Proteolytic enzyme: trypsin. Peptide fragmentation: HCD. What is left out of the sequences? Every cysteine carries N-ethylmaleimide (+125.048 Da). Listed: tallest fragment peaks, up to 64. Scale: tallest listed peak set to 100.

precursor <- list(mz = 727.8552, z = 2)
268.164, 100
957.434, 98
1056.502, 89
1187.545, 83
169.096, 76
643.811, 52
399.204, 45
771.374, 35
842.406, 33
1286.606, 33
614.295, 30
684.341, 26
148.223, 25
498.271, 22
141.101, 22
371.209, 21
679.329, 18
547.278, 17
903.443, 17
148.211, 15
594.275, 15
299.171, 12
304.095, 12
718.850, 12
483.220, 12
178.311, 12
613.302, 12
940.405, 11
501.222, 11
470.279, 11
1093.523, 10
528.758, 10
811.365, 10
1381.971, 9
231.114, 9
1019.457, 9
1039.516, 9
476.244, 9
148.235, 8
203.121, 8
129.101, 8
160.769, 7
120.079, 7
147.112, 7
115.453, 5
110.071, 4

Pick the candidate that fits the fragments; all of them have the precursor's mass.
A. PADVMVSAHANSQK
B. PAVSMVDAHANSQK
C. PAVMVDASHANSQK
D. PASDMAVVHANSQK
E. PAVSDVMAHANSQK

C

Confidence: very high, 99%
Fragment assignments: 268.164 b_3; 957.434 y_9; 1056.502 y_10; 1187.545 y_11; 169.096 b_2; 643.811 y_12++; 399.204 b_4; 771.374 b_8; 842.406 y_8; 1286.606 y_12; 684.341 b_7; 498.271 b_5; 141.101 a_2; 371.209 a_4; 679.329 y_13++; 547.278 y_5; 594.275 y_11++; 718.850 precursor-H2O++; 613.302 b_6; 940.405 y_9-NH3; 470.279 a_5; 1093.523 b_11; 528.758 y_10++; 231.114 internal VM; 476.244 y_4; 203.121 internal VM-CO; 129.101 y_1-H2O; 147.112 y_1; 110.071 Imm-H